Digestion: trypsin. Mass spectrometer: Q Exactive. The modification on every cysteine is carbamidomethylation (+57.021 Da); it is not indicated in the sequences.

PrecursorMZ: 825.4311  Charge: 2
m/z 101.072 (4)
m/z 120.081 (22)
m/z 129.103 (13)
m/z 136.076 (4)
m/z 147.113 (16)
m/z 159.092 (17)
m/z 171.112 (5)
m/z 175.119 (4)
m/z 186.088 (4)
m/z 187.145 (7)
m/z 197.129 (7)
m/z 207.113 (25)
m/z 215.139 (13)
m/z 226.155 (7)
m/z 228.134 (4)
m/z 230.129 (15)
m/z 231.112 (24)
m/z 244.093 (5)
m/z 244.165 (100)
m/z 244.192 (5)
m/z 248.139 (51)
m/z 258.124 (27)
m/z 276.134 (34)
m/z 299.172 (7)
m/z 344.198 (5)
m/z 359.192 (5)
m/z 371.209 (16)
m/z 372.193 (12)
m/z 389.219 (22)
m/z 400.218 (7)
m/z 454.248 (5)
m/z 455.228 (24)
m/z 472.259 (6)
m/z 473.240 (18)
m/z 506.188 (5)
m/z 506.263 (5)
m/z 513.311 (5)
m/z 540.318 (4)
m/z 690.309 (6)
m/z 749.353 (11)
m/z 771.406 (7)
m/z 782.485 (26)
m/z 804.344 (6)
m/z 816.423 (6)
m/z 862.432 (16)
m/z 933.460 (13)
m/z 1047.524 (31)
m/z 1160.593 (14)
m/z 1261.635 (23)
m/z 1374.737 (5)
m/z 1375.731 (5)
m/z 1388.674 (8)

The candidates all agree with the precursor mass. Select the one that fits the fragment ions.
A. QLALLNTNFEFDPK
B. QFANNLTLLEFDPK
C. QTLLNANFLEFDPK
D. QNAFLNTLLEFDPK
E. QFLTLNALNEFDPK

Option E: QFLTLNALNEFDPK. The b and y ion matches total 4 for A, 6 for B, 4 for C, 4 for D and 13 for E.

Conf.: near certain, 99%
Annotated peaks: [(101.072, "a1"), (120.081, "Imm-F"), (129.103, "y1-H2O"), (147.113, "y1"), (186.088, "internal NA"), (187.145, "internal LT-CO"), (197.129, "internal LT-H2O"), (215.139, "internal LT"), (226.155, "y2-H2O"), (228.134, "internal LN"), (244.093, "internal NE"), (244.165, "y2"), (248.139, "a2"), (258.124, "b2-H2O"), (276.134, "b2"), (299.172, "internal LNA"), (359.192, "y3"), (371.209, "b3-H2O"), (372.193, "b3-NH3"), (389.219, "b3"), (400.218, "internal TLNA"), (472.259, "b4-H2O"), (473.240, "b4-NH3"), (506.188, "internal NEFD"), (506.263, "y4"), (749.353, "y6"), (771.406, "b7-NH3"), (816.423, "p-H2O++"), (862.432, "y7"), (933.460, "y8"), (1047.524, "y9"), (1160.593, "y10"), (1261.635, "y11"), (1374.737, "y12"), (1375.731, "y12 iso1"), (1388.674, "b12-H2O")]